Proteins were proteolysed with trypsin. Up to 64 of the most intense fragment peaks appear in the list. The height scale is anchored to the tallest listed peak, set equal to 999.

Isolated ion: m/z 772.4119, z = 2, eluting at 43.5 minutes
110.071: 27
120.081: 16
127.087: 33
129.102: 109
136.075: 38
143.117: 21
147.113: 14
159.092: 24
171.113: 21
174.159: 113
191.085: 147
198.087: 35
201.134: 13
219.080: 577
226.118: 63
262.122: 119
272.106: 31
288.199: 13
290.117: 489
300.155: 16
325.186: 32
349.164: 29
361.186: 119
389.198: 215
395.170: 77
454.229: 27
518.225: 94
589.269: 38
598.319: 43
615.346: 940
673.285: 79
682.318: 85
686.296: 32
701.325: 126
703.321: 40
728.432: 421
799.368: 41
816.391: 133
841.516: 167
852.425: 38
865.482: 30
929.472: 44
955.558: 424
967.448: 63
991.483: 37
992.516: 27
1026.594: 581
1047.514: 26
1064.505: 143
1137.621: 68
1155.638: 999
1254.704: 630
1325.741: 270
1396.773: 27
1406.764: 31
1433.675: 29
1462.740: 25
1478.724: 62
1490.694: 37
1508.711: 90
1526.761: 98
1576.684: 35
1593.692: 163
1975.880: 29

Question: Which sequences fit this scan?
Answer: M[Oxidation]AAVEANLLPETLR
Reliability: very high, 99%
Could also be: n/a

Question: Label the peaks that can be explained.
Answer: y10 1155.638; y5 615.346; y11 1254.704; y9 1026.594; b2 219.080; b3 290.117; y8 955.558; y6 728.432; y12 1325.741; y7 841.516; a2 191.085; b8 816.391; a3 262.122; b5 518.225; y10-H2O 1137.621; b3-CH4SO 226.118; b9 929.472; y5-NH3 598.319; b8-NH3 799.368; b6 589.269; b4-CH4SO 325.186; b3-H2O 272.106; b9-CH4SO 865.482; y13 1396.773; b5-CH4SO 454.229; internal AV-CO 143.117; internal AV 171.113; internal AVE 300.155